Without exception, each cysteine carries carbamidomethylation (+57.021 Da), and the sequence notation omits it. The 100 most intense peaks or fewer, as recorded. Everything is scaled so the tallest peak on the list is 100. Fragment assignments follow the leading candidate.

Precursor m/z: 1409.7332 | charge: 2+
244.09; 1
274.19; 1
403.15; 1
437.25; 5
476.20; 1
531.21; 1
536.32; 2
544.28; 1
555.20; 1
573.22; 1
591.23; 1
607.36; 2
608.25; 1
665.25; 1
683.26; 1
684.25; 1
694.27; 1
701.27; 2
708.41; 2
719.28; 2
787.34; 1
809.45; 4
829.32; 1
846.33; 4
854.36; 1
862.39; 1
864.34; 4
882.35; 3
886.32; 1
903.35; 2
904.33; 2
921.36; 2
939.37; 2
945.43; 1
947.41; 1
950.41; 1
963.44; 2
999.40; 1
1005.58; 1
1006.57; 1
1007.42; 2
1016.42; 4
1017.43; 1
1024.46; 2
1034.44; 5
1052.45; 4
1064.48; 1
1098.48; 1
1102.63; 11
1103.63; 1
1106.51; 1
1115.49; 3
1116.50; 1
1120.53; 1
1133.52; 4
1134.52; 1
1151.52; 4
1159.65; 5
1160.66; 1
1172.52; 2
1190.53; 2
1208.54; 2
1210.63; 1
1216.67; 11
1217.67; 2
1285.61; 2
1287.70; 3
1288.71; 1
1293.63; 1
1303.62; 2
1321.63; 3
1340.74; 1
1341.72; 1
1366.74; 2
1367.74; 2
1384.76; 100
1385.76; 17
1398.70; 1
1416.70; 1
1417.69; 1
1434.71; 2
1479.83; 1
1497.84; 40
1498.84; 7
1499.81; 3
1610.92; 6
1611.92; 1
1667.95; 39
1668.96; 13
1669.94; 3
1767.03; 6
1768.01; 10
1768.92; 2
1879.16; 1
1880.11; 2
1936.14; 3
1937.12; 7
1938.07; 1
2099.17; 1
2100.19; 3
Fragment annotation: y2 = 274.19 | y3 = 437.25 | y4 = 536.32 | y5 = 607.36 | y6 = 708.41 | y7 = 809.45 | y9 = 1005.58 | y10 = 1102.63 | y11 = 1159.65 | y12 = 1216.67 | y13 = 1287.70 | y14 = 1384.76 | y15 = 1497.84 | y16 = 1610.92 | y17 = 1667.95 | y18 = 1767.03 | y19 = 1880.11 | y20 = 1937.12 | y21 = 2100.19 | b5 = 476.20 | b6 = 591.23 | b7 = 719.28 | b8 = 882.35 | b9 = 939.37 | b10 = 1052.45 | b11 = 1151.52 | b12 = 1208.54 | b13 = 1321.63 | b14 = 1434.71 | y14-H2O = 1366.74 | y15-H2O = 1479.83 | b6-H2O = 573.22 | b7-H2O = 701.27 | b8-H2O = 864.34 | b9-H2O = 921.36 | b10-H2O = 1034.44 | b11-H2O = 1133.52 | b12-H2O = 1190.53 | b13-H2O = 1303.62 | b14-H2O = 1416.70 | b14-NH3 = 1417.69 | a10 = 1024.46 | a13 = 1293.63 | internal DQ = 244.09 | internal TGED = 403.15 | y10 M+1 = 1103.63 | b11-H2O M+1 = 1134.52 | y11 M+1 = 1160.66 | y12 M+1 = 1217.67 | y13 M+1 = 1288.71 | y14-H2O M+1 = 1367.74 | y14 M+1 = 1385.76 | y15 M+1 = 1498.84 | y16 M+1 = 1611.92 | y17 M+1 = 1668.96
Likeliest peptide: STTGEDQYGLVGILPAGGPPVTTAVYVR (confidence 0.99)
Modified residues: none
Monoisotopic mass: 2817.4549 Da
Precursor mass error: -1.1 ppm
Share of listed intensity explained: 84%
Bonds covered: 21 of 27
Neutral mass: 2817.452 Da
Specificity: one end was not made by the enzyme
Stretches of unproven order: S1-E5, P20-V21, V27-R28

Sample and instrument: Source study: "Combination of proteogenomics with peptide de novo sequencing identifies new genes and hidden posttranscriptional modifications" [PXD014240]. Biological source: Sordaria macrospora. Sample details: strain: R19027 (wild type); genotype: wild type; genome: PRJNA391581; material: mycelium; time: 7 days; medium: BMM liquid medium; method: trypsin digestion, pH 8. Cleaved with trypsin.